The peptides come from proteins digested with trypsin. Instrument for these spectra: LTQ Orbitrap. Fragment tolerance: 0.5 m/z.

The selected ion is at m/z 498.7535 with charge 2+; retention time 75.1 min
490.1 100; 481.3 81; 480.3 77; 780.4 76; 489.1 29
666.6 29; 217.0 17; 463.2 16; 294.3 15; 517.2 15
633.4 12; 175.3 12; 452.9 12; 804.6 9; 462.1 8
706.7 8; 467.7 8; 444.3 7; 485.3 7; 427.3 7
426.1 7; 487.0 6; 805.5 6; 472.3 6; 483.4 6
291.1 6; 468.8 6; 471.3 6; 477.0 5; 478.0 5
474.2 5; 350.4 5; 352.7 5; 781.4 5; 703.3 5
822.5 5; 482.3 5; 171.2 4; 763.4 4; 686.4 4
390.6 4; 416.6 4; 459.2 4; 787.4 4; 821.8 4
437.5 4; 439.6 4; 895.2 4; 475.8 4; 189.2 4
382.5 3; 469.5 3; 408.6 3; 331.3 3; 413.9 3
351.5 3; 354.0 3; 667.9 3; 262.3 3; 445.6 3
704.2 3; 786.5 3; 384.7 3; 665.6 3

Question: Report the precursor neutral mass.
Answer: 995.492 Da, where the mass equals 2 times (m/z − 1.00728).

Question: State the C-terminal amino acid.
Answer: R (arginine).

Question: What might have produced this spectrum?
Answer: TDNWWLR[+6.0201]
Confidence: secure

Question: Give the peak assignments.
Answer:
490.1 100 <precursor-H2O 2+>; 481.3 81 <?>; 480.3 77 <y3>; 780.4 76 <y5>; 489.1 29 <?>
666.6 29 <y4>; 217.0 17 <b2>; 463.2 16 <y3-NH3>; 294.3 15 <y2>; 517.2 15 <b4>
633.4 12 <?>; 175.3 12 <?>; 452.9 12 <?>; 804.6 9 <?>; 462.1 8 <y3-H2O>
706.7 8 <?>; 467.7 8 <?>; 444.3 7 <?>; 485.3 7 <?>; 427.3 7 <?>
426.1 7 <?>; 487.0 6 <?>; 805.5 6 <?>; 472.3 6 <?>; 483.4 6 <?>
291.1 6 <?>; 468.8 6 <?>; 471.3 6 <?>; 477.0 5 <?>; 478.0 5 <?>
474.2 5 <?>; 350.4 5 <?>; 352.7 5 <?>; 781.4 5 <y5 M+1>; 703.3 5 <b5>
822.5 5 <?>; 482.3 5 <?>; 171.2 4 <?>; 763.4 4 <y5-NH3>; 686.4 4 <b5-NH3>
390.6 4 <?>; 416.6 4 <?>; 459.2 4 <?>; 787.4 4 <?>; 821.8 4 <?>
437.5 4 <?>; 439.6 4 <?>; 895.2 4 <?>; 475.8 4 <?>; 189.2 4 <a2>
382.5 3 <?>; 469.5 3 <?>; 408.6 3 <?>; 331.3 3 <?>; 413.9 3 <?>
351.5 3 <?>; 354.0 3 <?>; 667.9 3 <?>; 262.3 3 <?>; 445.6 3 <?>
704.2 3 <b5 M+1>; 786.5 3 <?>; 384.7 3 <?>; 665.6 3 <?>

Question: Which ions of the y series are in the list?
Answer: y2, y3, y4 and y5.